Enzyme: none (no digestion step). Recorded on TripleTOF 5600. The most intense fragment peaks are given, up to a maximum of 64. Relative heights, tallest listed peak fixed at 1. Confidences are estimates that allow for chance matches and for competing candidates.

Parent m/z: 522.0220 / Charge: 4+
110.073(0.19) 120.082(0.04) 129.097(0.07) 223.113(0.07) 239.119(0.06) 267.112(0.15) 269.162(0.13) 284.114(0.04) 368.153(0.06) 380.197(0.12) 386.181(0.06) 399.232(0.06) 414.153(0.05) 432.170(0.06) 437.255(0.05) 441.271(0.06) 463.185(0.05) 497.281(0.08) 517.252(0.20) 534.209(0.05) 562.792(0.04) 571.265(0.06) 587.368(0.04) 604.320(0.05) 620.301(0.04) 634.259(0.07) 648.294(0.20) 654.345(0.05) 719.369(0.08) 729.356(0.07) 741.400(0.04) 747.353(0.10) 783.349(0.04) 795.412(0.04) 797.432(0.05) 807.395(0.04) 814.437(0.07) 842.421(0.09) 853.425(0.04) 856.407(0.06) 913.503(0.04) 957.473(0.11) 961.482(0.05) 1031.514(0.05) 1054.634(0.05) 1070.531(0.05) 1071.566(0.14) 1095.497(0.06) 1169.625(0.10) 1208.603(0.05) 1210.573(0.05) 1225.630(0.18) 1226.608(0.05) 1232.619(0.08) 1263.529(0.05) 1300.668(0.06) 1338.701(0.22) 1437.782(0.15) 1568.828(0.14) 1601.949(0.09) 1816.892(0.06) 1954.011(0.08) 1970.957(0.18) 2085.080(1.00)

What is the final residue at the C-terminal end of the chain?
Residue: leucine or isoleucine (L/I).

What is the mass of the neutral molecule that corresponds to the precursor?
Neutral mass = 4 × (m/z − 1.00728) = 2084.059 Da.

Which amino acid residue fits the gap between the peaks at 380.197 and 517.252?
It works out to 137.055, which fits histidine (H) (residue mass 137.059).

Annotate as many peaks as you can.
269.16: y2 +HL
497.28: y4 +ID
853.43: y7 +IEN
562.79: y9++ +DR
1225.63: y10 +T
1338.70: y11 +I
1437.78: y12 +V
719.37: y12++
1568.83: y13 +M
380.20: b3 +IHE
517.25: b4 +H
648.29: b5 +M
747.35: b6 +V
961.48: b8 +IT
1232.62: b10 +DR
1816.89: b15
1954.01: b16 +H
1208.60: y10-NH3
604.32: y10-H2O++
729.36: b6-H2O
842.42: b7-H2O
620.30: a5
2085.08: prec
399.23: int. RIE
110.07: imm H

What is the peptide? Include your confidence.
IHEHMVITDRIENIDHL
ID confidence: confident, 99%

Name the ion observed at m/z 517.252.
The ion observed at m/z 517.252 is b4. It represents the first 4 residues (IHEH), charge 1+.

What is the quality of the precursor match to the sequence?
The m/z should be 522.0191 in theory, so the error is +5.5 ppm.